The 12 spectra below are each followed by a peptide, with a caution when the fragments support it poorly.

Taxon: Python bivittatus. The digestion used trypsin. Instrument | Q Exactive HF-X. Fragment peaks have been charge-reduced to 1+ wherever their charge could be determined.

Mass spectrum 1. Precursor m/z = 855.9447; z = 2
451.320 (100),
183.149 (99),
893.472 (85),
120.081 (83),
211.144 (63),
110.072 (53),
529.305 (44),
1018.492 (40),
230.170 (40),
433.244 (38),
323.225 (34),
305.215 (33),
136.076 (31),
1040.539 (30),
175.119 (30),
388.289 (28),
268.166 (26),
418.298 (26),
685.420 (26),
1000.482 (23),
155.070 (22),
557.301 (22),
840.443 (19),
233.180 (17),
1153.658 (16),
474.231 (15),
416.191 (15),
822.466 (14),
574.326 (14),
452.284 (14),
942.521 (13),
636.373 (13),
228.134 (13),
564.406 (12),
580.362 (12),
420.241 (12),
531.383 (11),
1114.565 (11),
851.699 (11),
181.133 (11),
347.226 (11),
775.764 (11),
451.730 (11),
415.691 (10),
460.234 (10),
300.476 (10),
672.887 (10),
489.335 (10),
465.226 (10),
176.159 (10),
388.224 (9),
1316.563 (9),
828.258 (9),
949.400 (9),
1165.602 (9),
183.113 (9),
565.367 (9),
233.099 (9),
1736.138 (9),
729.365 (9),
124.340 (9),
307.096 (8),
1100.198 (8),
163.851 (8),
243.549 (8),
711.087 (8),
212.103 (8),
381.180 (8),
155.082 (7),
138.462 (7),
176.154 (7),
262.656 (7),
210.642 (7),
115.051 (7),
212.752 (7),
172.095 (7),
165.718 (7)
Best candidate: no confident match

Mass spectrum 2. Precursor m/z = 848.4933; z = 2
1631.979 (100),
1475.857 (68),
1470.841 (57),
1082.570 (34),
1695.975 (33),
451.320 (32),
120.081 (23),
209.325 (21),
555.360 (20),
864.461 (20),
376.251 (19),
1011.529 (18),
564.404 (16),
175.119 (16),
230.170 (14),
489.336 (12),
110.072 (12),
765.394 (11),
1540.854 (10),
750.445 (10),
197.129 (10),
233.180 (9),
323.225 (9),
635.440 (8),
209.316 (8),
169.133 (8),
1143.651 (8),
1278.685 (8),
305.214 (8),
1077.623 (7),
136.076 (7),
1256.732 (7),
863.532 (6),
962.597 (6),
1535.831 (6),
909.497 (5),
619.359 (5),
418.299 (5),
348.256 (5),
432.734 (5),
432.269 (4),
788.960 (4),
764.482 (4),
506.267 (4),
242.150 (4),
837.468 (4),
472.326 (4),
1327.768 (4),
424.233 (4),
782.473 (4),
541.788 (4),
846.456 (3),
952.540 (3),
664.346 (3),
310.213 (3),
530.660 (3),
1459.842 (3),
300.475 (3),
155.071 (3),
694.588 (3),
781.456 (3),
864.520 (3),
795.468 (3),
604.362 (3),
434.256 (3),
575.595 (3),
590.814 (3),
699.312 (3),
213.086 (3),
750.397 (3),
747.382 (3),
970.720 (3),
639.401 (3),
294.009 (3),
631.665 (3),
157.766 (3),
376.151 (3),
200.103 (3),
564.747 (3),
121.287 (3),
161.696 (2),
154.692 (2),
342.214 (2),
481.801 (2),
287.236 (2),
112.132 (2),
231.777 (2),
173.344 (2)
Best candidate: (+304.21)-ALFNLVDM(+15.99)IALR (confidence 90%)
From protein: Atrial natriuretic peptide receptor 3 (NPR3, A0A9F2PMX7)
Assigned peaks:
  120.081 immonium F
  175.119 y1
  305.214 intact tag
  342.214 y3-NH3
  348.256 a1
  376.251 b1
  472.326 y4
  489.336 b2
  555.360 y5-CH4SO
  619.359 y5
  750.445 b4
  863.532 b5
  962.597 b6
  1077.623 b7
  1143.651 y10-CH4SO
  1256.732 y11-CH4SO
  1695.975 p

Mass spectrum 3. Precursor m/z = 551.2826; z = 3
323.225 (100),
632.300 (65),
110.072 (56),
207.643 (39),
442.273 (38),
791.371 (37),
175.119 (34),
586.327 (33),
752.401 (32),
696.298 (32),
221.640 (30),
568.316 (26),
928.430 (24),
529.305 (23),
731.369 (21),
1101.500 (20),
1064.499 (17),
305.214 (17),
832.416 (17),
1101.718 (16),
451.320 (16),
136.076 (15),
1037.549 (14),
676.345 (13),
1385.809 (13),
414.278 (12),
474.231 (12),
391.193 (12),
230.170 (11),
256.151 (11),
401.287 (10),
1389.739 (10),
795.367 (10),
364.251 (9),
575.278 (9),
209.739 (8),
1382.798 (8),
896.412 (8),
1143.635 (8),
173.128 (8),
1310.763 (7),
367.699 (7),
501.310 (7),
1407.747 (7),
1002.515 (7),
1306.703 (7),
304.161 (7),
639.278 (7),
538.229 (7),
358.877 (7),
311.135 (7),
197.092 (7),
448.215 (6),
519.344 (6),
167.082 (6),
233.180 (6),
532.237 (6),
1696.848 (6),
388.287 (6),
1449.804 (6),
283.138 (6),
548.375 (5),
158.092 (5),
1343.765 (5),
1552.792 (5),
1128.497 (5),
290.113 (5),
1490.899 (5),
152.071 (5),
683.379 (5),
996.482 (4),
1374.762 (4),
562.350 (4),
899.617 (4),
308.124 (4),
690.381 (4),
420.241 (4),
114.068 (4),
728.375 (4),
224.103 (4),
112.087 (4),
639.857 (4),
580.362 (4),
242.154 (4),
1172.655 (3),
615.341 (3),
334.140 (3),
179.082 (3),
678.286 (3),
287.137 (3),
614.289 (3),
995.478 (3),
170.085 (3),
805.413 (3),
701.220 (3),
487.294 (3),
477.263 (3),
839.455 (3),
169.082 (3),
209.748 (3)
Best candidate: none found

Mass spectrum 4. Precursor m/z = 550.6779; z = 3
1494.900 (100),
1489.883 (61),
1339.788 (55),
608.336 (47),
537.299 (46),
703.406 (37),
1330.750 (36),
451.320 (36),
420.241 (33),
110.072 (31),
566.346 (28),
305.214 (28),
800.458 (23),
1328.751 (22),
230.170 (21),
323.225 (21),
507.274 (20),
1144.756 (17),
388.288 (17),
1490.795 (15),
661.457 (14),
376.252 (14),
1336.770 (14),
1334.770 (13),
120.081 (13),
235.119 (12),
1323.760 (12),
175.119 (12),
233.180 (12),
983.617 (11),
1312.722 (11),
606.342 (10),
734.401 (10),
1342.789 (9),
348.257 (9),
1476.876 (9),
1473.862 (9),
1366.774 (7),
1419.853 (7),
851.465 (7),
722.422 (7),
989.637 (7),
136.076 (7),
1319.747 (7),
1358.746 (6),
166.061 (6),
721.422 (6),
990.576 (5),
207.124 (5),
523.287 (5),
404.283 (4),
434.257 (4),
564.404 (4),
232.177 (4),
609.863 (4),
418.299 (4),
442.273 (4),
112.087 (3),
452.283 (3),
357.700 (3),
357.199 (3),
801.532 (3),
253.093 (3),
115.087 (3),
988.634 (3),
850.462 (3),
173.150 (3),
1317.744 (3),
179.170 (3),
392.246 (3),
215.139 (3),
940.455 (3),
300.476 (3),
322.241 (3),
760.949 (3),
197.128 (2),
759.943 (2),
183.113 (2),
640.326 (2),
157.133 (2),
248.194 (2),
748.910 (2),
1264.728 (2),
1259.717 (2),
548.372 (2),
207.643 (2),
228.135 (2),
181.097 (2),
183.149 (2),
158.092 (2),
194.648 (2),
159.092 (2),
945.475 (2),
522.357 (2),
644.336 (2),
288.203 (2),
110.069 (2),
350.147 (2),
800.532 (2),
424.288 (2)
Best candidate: (+304.21)-SDVQVRPLK(+304.21) (confidence 90%)
From protein: MAGUK p55 subfamily member 7 (MPP7, A0A9F5IP94)
Assigned peaks:
  112.087 immonium R-NH3
  305.214 intact tag
  392.246 b1
  451.320 y1
  507.274 b2
  564.404 y2
  606.342 b3
  661.457 y3
  734.401 b4
  800.532 y4-NH3

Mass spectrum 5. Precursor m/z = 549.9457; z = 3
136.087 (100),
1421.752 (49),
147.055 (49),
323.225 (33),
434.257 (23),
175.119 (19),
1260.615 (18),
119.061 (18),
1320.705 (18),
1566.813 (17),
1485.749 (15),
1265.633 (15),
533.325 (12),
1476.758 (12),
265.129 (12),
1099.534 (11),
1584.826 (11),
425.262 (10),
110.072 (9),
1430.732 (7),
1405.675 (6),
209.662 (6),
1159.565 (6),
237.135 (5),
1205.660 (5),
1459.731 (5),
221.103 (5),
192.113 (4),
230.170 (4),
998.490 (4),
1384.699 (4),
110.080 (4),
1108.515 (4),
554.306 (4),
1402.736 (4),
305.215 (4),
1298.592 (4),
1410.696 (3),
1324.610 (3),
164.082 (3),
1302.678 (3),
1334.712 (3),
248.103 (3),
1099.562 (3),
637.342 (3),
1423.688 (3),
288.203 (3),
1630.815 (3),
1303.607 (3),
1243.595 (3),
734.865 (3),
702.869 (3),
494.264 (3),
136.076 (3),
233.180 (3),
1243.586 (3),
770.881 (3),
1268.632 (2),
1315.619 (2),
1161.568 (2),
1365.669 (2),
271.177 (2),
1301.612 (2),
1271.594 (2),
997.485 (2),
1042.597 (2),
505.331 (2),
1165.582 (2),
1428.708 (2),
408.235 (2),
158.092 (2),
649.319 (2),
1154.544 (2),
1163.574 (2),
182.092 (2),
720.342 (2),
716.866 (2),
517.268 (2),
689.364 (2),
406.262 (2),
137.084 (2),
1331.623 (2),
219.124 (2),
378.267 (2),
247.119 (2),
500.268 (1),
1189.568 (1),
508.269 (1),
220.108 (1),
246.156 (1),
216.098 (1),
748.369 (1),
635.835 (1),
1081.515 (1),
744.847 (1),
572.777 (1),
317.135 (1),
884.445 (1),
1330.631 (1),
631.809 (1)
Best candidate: unknown

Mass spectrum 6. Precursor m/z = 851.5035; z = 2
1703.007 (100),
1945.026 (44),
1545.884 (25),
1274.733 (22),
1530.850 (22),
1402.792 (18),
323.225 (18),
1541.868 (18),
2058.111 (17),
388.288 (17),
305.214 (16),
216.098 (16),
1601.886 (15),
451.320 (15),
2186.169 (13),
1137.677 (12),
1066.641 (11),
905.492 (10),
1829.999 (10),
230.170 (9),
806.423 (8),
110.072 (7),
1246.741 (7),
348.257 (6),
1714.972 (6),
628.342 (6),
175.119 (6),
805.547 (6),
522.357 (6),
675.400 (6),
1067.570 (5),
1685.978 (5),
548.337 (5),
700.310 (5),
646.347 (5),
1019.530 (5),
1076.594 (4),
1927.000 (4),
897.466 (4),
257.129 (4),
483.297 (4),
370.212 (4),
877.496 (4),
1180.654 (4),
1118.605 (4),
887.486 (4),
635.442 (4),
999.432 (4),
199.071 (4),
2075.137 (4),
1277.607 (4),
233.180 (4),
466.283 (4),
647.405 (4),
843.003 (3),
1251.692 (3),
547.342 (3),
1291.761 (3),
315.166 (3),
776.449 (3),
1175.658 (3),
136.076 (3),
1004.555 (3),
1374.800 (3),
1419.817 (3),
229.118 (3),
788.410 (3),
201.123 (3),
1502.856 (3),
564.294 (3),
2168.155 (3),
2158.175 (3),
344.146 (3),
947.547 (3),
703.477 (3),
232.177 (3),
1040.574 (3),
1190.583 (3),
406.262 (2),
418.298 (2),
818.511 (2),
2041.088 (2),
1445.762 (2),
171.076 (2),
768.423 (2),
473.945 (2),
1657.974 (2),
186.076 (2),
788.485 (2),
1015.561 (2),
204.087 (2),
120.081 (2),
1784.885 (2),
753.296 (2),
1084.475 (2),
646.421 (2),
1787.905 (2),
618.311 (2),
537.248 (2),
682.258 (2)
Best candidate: (+304.21)-TTNFEGLLAK(+304.21) (confidence 75%)
Assigned peaks:
  120.081 immonium F
  305.214 intact tag
  406.262 b1
  451.320 y1
  522.357 y2
  635.442 y3
  768.423 b4
  805.547 y5
  897.466 b5
  1067.570 b7
  1180.654 b8
  1251.692 b9

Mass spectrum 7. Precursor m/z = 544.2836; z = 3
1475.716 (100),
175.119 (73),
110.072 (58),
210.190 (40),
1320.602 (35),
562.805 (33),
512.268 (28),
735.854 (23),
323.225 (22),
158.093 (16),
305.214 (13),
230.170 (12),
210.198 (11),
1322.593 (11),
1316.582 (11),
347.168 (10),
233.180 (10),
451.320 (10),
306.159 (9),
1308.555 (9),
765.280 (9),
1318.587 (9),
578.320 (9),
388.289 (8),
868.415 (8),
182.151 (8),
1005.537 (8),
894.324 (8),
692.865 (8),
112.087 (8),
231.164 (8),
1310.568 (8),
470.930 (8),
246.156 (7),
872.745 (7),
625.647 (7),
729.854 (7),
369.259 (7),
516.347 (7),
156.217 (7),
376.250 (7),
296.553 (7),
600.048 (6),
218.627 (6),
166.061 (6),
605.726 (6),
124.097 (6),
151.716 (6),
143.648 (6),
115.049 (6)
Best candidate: (+304.21)-K(+304.21)EC(+57.02)EEGDR (confidence 85%)
From protein: Utrophin isoform X1 (UTRN, A0A9F3QUL7)
Assigned peaks:
  112.087 immonium R-NH3
  158.093 y1-NH3
  175.119 y1
  305.214 intact tag
  347.168 y3
  369.259 b1^2
  578.320 b4^2
  765.280 y6
  894.324 y7

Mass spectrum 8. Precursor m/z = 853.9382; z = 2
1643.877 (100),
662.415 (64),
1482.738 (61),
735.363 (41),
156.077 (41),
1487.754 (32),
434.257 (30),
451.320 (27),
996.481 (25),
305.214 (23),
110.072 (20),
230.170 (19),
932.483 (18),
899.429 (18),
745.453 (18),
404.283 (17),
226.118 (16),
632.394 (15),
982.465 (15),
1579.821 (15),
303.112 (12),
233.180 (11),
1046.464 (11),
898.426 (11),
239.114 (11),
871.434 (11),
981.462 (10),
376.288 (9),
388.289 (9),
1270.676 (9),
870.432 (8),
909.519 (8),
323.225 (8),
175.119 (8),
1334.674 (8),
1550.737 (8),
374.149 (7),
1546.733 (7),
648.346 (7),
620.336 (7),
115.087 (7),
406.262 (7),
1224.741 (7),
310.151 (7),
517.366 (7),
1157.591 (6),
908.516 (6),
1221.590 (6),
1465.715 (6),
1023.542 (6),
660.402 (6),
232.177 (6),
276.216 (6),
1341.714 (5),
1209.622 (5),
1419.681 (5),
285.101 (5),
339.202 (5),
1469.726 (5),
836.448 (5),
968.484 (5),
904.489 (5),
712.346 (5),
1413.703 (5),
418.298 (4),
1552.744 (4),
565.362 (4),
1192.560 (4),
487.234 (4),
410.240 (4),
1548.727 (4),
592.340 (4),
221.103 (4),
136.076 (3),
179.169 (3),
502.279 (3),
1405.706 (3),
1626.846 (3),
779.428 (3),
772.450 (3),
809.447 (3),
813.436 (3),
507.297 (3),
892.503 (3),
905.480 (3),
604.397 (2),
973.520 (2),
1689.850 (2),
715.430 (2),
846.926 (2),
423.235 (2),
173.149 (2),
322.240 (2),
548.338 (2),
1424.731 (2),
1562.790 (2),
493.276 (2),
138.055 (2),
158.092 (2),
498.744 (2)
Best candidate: (+304.21)-EWDYM(+15.99)PNK(+304.21) (confidence 95%)
From protein: Coagulation factor VIII (F8, A0A9F2WEQ9)
Assigned peaks:
  136.076 immonium Y
  305.214 intact tag
  406.262 a1
  434.257 b1
  451.320 y1
  548.338 y2-NH3
  565.362 y2
  592.340 a2
  620.336 b2
  662.415 y3
  735.363 b3
  745.453 y4-CH4SO
  809.447 y4
  870.432 a4
  898.426 b4
  908.516 y5-CH4SO
  981.462 b5-CH4SO
  1023.542 y6-CH4SO
  1192.560 b7-CH4SO
  1209.622 y7-CH4SO

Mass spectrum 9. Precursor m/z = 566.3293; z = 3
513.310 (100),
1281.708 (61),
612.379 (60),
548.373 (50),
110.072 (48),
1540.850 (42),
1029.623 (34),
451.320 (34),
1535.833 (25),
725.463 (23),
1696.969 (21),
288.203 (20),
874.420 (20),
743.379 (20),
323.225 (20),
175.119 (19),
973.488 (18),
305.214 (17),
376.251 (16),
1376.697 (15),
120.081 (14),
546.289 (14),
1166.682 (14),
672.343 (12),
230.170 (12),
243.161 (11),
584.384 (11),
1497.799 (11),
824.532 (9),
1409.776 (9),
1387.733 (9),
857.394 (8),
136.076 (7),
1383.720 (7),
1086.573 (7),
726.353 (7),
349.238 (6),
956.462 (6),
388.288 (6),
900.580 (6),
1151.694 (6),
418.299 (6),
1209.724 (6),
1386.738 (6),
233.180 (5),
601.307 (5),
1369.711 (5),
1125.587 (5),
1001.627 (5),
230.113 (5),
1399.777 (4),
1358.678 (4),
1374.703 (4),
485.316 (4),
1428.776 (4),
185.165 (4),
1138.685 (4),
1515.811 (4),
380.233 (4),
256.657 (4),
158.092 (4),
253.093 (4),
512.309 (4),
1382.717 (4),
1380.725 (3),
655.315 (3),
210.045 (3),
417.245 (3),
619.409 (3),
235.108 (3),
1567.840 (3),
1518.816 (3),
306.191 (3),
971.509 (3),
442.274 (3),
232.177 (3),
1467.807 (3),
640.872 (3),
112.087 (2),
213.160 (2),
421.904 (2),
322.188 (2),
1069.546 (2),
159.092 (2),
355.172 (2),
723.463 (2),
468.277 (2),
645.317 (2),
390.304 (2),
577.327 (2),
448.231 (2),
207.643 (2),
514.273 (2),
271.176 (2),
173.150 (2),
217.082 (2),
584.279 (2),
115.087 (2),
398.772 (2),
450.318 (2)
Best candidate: (+304.21)-IEGK(+304.21)DEEIR (confidence 75%)
Assigned peaks:
  112.087 immonium R-NH3
  158.092 y1-NH3
  175.119 y1
  271.176 y2-NH3
  288.203 y2
  305.214 intact tag
  390.304 a1
  417.245 y3
  418.299 b1
  546.289 y4
  640.872 b6^2
  1151.694 b5
  1409.776 b7
  1696.969 p

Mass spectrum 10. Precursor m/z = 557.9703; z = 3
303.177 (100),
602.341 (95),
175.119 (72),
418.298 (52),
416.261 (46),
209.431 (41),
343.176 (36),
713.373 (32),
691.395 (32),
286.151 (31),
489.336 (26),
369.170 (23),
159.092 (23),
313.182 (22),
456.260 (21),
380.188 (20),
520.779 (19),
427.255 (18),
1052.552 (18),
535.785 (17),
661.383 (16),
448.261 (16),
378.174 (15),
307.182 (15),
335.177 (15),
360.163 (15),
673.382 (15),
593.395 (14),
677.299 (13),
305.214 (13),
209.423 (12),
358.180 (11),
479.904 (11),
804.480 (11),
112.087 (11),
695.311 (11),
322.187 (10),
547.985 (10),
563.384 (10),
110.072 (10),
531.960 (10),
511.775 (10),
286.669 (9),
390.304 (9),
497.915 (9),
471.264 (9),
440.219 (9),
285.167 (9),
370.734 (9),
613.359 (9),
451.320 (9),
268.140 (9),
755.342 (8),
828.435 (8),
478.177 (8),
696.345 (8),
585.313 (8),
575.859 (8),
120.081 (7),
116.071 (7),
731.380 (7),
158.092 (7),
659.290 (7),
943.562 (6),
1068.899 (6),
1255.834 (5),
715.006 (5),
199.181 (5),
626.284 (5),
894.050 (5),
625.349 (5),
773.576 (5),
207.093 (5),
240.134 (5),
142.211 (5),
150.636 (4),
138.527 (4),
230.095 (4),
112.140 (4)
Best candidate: no reliable match

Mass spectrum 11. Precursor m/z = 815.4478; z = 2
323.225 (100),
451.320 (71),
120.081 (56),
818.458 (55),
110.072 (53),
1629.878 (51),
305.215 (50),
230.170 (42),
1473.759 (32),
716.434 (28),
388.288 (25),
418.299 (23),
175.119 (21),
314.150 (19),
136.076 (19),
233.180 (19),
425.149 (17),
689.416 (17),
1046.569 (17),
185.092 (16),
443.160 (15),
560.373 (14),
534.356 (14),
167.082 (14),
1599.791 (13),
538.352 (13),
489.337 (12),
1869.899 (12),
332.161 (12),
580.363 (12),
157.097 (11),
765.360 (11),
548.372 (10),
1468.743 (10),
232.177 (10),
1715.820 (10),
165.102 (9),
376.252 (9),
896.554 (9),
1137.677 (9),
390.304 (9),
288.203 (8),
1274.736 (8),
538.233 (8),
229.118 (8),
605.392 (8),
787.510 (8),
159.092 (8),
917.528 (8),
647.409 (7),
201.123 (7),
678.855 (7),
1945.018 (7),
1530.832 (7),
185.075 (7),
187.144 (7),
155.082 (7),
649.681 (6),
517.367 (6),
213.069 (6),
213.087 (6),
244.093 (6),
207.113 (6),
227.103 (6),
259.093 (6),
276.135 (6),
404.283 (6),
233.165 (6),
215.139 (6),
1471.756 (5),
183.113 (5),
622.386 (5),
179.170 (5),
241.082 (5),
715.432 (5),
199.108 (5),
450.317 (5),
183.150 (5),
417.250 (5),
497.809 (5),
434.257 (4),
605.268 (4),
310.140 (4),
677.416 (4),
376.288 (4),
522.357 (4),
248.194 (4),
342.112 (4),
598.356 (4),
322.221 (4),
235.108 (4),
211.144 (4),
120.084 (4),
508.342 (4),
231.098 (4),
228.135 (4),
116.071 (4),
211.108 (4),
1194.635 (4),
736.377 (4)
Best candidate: no peptide assigned

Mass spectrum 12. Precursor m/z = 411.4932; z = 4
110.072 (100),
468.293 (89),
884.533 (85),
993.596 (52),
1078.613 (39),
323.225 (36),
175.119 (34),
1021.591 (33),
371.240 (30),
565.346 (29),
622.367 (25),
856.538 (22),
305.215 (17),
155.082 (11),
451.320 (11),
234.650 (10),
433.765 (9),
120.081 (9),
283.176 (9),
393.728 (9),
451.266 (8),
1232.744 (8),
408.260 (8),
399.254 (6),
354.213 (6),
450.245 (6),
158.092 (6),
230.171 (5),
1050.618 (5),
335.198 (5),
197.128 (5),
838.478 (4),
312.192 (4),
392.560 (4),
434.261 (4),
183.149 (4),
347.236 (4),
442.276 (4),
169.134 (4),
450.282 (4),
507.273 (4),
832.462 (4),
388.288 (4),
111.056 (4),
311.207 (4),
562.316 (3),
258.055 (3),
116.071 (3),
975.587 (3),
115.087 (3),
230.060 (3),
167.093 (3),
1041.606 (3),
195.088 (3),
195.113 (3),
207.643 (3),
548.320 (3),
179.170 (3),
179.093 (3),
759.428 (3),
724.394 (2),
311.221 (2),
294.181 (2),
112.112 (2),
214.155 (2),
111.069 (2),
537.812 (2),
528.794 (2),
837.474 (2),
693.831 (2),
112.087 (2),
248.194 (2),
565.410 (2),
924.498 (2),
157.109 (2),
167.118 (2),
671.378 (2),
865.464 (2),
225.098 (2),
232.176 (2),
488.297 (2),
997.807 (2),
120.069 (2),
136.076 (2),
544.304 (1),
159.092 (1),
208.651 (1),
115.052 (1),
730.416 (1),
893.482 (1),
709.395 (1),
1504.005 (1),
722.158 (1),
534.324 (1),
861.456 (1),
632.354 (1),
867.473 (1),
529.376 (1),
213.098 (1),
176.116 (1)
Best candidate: not identified